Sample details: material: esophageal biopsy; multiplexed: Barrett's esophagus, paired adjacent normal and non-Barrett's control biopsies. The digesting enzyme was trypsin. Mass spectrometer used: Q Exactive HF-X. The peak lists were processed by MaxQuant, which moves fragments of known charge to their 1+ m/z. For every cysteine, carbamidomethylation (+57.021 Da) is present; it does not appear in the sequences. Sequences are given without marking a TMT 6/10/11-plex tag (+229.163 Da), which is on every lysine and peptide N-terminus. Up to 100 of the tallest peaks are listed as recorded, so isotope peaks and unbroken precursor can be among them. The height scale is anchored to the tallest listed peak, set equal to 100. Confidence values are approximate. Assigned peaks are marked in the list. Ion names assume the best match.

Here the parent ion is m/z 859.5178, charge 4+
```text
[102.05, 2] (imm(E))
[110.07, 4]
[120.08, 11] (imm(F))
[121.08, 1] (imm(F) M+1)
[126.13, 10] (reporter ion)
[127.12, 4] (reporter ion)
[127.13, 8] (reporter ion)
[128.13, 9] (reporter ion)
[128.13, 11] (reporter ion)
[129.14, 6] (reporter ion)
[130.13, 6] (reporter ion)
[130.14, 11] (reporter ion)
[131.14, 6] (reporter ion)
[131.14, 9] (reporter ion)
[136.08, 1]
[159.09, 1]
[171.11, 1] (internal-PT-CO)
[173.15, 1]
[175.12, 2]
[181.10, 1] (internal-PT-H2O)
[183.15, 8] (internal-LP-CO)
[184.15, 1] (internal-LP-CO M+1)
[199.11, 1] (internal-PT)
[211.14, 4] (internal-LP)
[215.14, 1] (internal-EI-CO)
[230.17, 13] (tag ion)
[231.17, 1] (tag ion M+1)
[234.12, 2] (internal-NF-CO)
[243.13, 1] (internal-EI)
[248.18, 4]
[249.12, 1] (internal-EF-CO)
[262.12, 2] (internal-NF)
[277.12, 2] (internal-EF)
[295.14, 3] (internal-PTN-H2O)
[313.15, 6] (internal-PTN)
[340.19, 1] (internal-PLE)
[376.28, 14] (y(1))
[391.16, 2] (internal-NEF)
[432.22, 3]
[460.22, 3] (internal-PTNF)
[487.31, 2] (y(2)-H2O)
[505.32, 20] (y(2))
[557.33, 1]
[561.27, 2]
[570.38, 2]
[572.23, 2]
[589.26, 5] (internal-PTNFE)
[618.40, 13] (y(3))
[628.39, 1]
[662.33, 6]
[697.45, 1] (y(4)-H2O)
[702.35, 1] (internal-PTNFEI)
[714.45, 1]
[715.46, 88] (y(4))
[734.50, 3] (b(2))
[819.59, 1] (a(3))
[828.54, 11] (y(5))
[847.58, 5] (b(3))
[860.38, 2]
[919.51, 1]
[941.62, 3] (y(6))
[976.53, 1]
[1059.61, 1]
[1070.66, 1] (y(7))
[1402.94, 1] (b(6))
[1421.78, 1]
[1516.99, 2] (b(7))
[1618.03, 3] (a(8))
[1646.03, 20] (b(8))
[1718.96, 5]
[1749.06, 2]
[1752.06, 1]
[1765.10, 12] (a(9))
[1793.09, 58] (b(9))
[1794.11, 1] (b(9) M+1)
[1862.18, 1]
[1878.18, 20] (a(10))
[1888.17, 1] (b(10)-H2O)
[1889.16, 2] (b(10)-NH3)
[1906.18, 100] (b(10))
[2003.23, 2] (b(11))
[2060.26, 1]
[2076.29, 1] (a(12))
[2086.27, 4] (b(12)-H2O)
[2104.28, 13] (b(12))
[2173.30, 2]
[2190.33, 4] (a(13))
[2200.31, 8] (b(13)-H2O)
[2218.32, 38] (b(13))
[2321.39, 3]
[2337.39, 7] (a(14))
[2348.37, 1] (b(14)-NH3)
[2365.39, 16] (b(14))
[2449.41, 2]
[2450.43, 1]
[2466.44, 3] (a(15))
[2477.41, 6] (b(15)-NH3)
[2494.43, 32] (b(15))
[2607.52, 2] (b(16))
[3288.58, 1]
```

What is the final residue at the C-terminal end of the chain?
Lysine, i.e. K.

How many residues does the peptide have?
The peptide has 21 residues.

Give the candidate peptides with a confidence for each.
  FKLPTKNEFIPTNFEILPLEK: 99%

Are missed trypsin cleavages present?
2 missed, following K2 and K6.

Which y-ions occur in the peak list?
y1, y2, y3, y4, y5, y6 and y7.

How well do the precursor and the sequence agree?
The mass error is +0.6 ppm, as the calculated m/z is 859.5173.